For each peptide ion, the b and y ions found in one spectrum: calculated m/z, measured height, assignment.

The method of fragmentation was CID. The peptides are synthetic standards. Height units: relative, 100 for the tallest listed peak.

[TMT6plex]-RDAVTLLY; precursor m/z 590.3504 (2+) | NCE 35
182.081 2 = y1
295.165 5 = y2
336.206 2 = b4++
386.271 13 = b1
443.271 60 = b6++
499.813 100 = b7++
501.298 10 = b2
509.297 18 = y4
572.335 10 = b3
671.404 3 = b4
772.451 3 = b5
885.536 19 = b6
998.620 6 = b7

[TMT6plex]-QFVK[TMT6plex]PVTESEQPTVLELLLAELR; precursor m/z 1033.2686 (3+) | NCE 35
358.229 4 = b1
414.271 1 = y7++
417.246 2 = y3
481.315 8 = b4++
488.283 4 = y4
505.297 6 = b2
535.334 1 = y9++
579.376 5 = b6++
601.367 3 = y5
604.366 4 = b3
629.900 5 = b7++
683.919 2 = y12++
694.421 16 = b8++
714.451 8 = y6
737.937 5 = b9++
747.948 2 = y13++
802.458 31 = b10++
812.469 3 = y14++
827.535 12 = y7
866.488 100 = b11++
915.014 4 = b12++
920.507 2 = y16++
956.578 20 = y8
961.624 12 = b4
965.538 6 = b13++
971.031 3 = y17++
1015.072 16 = b14++
1069.091 1 = y19++
1069.662 16 = y9
1071.614 10 = b15++
1136.135 15 = b16++
1157.745 2 = b6
1168.730 6 = y10
1192.677 11 = b17++
1247.720 7 = y20++
1249.219 13 = b18++
1258.792 2 = b7
1269.778 6 = y11
1297.254 2 = y21++
1305.762 5 = b19++
1341.280 4 = b20++
1366.830 60 = y12
1370.789 11 = y22++
1387.835 2 = b8
1405.801 2 = b21++
1462.344 6 = b22++
1474.867 2 = b9
1494.889 8 = y13
1603.910 4 = b10
1623.932 2 = y14
1710.964 5 = y15
1731.968 6 = b11
1840.006 1 = y16
1941.054 2 = y17

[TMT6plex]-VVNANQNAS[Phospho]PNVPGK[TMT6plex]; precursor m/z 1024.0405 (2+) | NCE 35
329.239 4 = b1
376.276 33 = y1
428.307 4 = b2
433.297 4 = y2
504.260 2 = y7++
530.350 100 = y3
542.350 7 = b3
613.387 7 = b4
629.418 12 = y4
727.430 8 = b5
743.461 6 = y5
810.391 13 = y13++
840.514 98 = y6
855.489 12 = b6
969.531 59 = b7
1007.512 25 = y7
1040.569 10 = b8
1078.550 7 = y8
1192.593 7 = y9
1207.567 3 = b9
1304.620 2 = b10
1320.651 9 = y10
1418.663 4 = b11
1434.694 3 = y11
1505.731 3 = y12
1517.731 54 = b12
1671.805 6 = b14
1718.842 3 = y14

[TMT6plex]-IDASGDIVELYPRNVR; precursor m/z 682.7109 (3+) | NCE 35
274.187 2 = y2
321.196 4 = y5++
343.254 8 = b1
388.230 4 = y3
402.727 4 = y6++
458.281 30 = b2
459.269 60 = y7++
523.791 2 = y8++
529.318 8 = b3
573.325 4 = y9++
616.350 6 = b4
629.867 78 = y10++
641.384 10 = y5
673.372 4 = b5
687.380 1 = y11++
715.891 4 = y12++
759.407 10 = y13++
788.399 100 = b6
794.926 81 = y14++
804.448 5 = y6
829.951 4 = b13++
852.439 35 = y15++
886.973 19 = b14++
901.483 41 = b7
917.532 5 = y7
936.507 34 = b15++
1000.551 8 = b8
1046.574 3 = y8
1129.594 22 = b9
1242.678 4 = b10
1258.727 1 = y10
1405.741 2 = b11

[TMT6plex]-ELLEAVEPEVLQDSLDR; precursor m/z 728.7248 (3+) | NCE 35
290.146 6 = y2
359.213 2 = b1
403.230 5 = y3
423.719 1 = y7++
472.297 3 = b2
473.254 3 = y8++
490.262 13 = y4
537.775 1 = y9++
585.381 6 = b3
586.301 100 = y10++
605.289 22 = y5
650.823 15 = y11++
700.357 11 = y12++
714.424 19 = b4
733.348 2 = y6
785.461 30 = b5
800.397 1 = y14++
846.432 12 = y7
856.939 1 = y15++
884.529 28 = b6
945.500 5 = y8
1013.572 71 = b7
1074.543 1 = y9
1171.595 31 = y10
1239.667 3 = b9
1300.638 3 = y11
1338.735 1 = b10